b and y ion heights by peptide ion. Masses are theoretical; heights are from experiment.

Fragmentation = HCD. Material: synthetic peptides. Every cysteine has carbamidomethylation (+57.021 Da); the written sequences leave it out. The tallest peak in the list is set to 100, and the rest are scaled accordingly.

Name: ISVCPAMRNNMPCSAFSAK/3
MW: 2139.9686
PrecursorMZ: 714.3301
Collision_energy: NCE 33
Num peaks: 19
147.113 22 y1+
201.123 31 b2+
218.150 15 y2+
300.192 2 b3+
305.182 23 y3+
434.205 3 y8++
452.250 15 y4+
523.287 6 y5+
610.320 8 y6+
757.339 3 y13++
770.350 4 y7+
792.858 8 y14++
841.384 100 y15++
845.370 2 b15++
867.403 49 y8+
921.399 35 y16++
970.934 17 y17++
998.443 3 y9+
1014.450 26 y18++

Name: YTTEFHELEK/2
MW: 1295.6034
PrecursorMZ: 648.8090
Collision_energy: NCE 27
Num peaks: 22
147.113 19 y1+
265.118 47 b2+
276.155 10 y2+
366.166 2 b3+
389.239 10 y3+
401.708 3 y6++
466.230 4 y7++
495.209 6 b4+
516.753 91 y8++
518.282 15 y4+
567.277 66 y9++
575.756 1 b9++
642.277 2 b5+
655.341 31 y5+
779.336 6 b6+
802.409 43 y6+
908.378 8 b7+
931.452 30 y7+
1021.463 8 b8+
1032.500 100 y8+
1133.547 21 y9+
1150.505 16 b9+

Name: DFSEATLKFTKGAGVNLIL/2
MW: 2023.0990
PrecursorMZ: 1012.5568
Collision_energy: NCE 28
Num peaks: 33
245.186 11 y2+
263.103 25 b2+
350.135 19 b3+
358.270 2 y3+
472.313 4 y4+
479.177 19 b4+
550.214 30 b5+
651.262 32 b6+
698.859 2 b13++
699.440 2 y7+
737.953 4 y14++
756.461 9 y8+
764.346 23 b7+
773.472 9 y15++
776.904 10 b15++
833.925 53 b16++
837.993 5 y16++
884.556 13 y9+
890.467 100 b17++
892.441 6 b8+
947.009 96 b18++
955.043 12 y18++
985.604 16 y10+
1039.510 24 b9+
1132.672 22 y11+
1140.557 20 b10+
1260.767 18 y12+
1268.652 12 b11+
1325.674 5 b12+
1373.851 6 y13+
1396.711 7 b13+
1474.899 2 y14+
1552.801 3 b15+

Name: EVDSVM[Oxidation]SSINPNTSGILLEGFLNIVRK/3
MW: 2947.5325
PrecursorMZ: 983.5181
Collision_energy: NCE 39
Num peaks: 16
147.113 24 y1+
229.118 56 b2+
303.214 31 y2+
431.177 25 b4+
515.366 15 y4+
629.409 24 y5+
742.493 33 y6+
936.041 17 y17++
946.583 100 y8+
1075.626 89 y9+
1188.710 67 y10+
1301.794 82 y11+
1471.900 33 y13+
1558.932 35 y14+
1659.979 19 y15+
1871.075 17 y17+

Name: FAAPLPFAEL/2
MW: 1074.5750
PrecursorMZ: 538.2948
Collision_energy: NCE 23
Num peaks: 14
132.102 59 y1+
219.113 36 b2+
261.145 21 y2+
290.150 23 b3+
332.182 11 y3+
387.203 13 b4+
500.287 68 b5+
576.303 100 y5+
597.340 24 b6+
744.408 41 b7+
786.440 26 y7+
815.445 68 b8+
857.477 10 y8+
944.488 64 b9+

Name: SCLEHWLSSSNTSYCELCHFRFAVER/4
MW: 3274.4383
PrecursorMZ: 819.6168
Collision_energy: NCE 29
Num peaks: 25
175.119 21 y1+
248.070 22 b2+
463.713 6 b7++
507.229 8 b8++
531.286 9 y8++
541.922 17 y12+++
596.277 19 y13+++
611.301 13 y9++
625.287 10 y14+++
627.255 15 b5+
658.970 11 y15+++
667.843 18 y10++
701.806 15 b12++
732.364 26 y11++
812.380 98 y12++
893.911 100 y13++
926.419 33 b7+
929.424 8 y22+++
937.427 100 y14++
987.951 39 y15++
1013.451 20 b8+
1044.973 21 y16++
1088.489 12 y17++
1175.521 7 y19++
1301.558 8 b11+

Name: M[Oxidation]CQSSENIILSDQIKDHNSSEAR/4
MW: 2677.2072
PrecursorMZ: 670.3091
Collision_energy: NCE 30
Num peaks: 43
175.119 4 y1+
188.103 1 y3++
246.156 15 y2+
308.073 13 b2+
375.199 1 y3+
400.686 3 y7++
428.881 1 y11+++
436.132 10 b3+
458.199 1 y8++
462.231 3 y4+
467.224 1 y12+++
496.234 4 y13+++
522.247 7 y9++
523.164 9 b4+
533.929 11 y14+++
549.263 7 y5+
571.624 8 y15+++
578.789 5 y10++
609.318 1 y16+++
610.196 5 b5+
642.818 9 y11++
647.333 1 y17+++
663.306 8 y6+
690.347 1 y18+++
700.332 14 y12++
739.239 8 b6+
743.848 66 y13++
748.368 2 y20+++
791.054 1 y21+++
800.390 100 y14++
853.281 34 b7+
856.932 45 y15++
913.474 5 y16++
915.391 9 y8+
966.366 16 b8+
970.495 2 y17++
1043.486 7 y9+
1078.533 1 y19++
1079.450 2 b9+
1122.049 1 y20++
1156.571 2 y10+
1399.656 1 y12+
1486.688 1 y13+

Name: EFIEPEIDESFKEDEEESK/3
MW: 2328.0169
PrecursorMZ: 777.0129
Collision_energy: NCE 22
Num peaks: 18
147.113 1 y1+
234.145 1 y2+
277.118 13 b2+
363.187 1 y3+
390.202 5 b3+
492.230 1 y4+
519.245 4 b4+
614.272 1 y10++
621.273 1 y5+
678.794 1 y11++
736.300 5 y6+
736.307 5 y12++
792.849 4 y13++
857.370 3 y14++
865.342 1 y7+
905.897 100 y15++
970.418 22 y16++
1026.960 15 y17++

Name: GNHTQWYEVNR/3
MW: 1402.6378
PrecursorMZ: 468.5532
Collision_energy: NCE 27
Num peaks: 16
175.119 6 y1+
194.619 1 y3++
259.140 1 y4++
289.162 12 y2+
309.131 4 b3+
362.662 7 b6++
388.230 45 y3+
410.178 6 b4+
444.193 5 b7++
508.715 1 b8++
517.273 100 y4+
538.237 18 b5+
680.336 48 y5+
724.316 22 b6+
866.416 5 y6+
887.379 3 b7+

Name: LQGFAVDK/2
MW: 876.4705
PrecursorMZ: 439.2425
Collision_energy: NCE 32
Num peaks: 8
147.113 49 y1+
242.150 32 b2+
262.140 38 y2+
361.208 28 y3+
432.245 28 y4+
579.314 8 y5+
636.335 100 y6+
764.394 26 y7+